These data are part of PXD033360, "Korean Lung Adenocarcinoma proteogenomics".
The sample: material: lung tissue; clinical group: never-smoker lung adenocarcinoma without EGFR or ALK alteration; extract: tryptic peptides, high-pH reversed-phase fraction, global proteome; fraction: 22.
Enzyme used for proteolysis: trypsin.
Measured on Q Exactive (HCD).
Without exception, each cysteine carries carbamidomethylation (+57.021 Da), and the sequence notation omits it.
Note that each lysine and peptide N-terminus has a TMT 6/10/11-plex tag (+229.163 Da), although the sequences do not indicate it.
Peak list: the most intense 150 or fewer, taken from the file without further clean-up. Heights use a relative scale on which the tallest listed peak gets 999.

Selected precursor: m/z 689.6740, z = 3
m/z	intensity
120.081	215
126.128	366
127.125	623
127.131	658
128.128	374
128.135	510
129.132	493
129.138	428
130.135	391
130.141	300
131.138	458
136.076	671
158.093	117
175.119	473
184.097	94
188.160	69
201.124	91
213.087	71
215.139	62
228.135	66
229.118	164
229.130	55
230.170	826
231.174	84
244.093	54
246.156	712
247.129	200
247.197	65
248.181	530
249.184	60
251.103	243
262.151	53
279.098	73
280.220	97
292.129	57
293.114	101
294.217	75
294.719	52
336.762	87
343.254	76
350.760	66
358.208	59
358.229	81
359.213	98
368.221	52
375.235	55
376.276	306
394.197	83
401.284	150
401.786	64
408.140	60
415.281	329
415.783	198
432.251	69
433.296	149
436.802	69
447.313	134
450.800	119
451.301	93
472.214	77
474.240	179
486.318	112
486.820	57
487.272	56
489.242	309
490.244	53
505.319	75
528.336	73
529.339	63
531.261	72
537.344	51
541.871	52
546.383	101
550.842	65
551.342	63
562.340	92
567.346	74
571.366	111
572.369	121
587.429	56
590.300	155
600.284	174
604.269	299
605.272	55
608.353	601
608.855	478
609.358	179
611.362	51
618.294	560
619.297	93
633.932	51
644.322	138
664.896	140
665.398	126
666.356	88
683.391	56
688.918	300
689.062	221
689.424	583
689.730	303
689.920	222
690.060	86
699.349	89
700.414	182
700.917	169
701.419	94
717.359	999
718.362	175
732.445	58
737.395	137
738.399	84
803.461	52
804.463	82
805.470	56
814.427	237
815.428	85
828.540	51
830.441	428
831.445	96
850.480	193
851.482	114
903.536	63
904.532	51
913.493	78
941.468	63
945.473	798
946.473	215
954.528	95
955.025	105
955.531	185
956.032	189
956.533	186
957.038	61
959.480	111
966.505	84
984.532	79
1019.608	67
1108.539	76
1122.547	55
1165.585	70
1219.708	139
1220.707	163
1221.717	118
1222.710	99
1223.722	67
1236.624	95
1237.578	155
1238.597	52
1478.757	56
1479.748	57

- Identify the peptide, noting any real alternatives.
    EDGSVIDYELIDQDAR (prob. 99%)

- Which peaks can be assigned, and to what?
  reporter at 126.128, reporter at 127.125, reporter at 127.131, reporter at 128.128, reporter at 128.135, reporter at 129.132, reporter at 129.138, reporter at 130.135, reporter at 130.141, reporter at 131.138, Y immonium at 136.076, y1-NH3 at 158.093, y1 at 175.119, ID-CO internal at 201.124, ID internal at 229.118, y2-NH3 at 229.130, whole tag at 230.170, whole tag iso1 at 231.174, DQ internal at 244.093, y2 at 246.156, DY-CO internal at 251.103, DY internal at 279.098, YE internal at 293.114, b1 at 359.213, DYE internal at 408.140, y4-NH3 at 472.214, b2 at 474.240, y4 at 489.242, y4 iso1 at 490.244, b3 at 531.261, a4 at 590.300, b4-H2O at 600.284, y5 at 604.269, y5 iso1 at 605.272, b4 at 618.294, b4 iso1 at 619.297, b5-H2O at 699.349, b5 at 717.359, b5 iso1 at 718.362, b6 at 830.441, b6 iso1 at 831.445, y8-H2O at 941.468, b7 at 945.473, b7 iso1 at 946.473, y8 at 959.480, b8 at 1108.539, y9 at 1122.547, b9 at 1237.578

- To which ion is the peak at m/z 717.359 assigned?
  m/z 717.359: b5, the first 5 residues (EDGSV), charge 1+.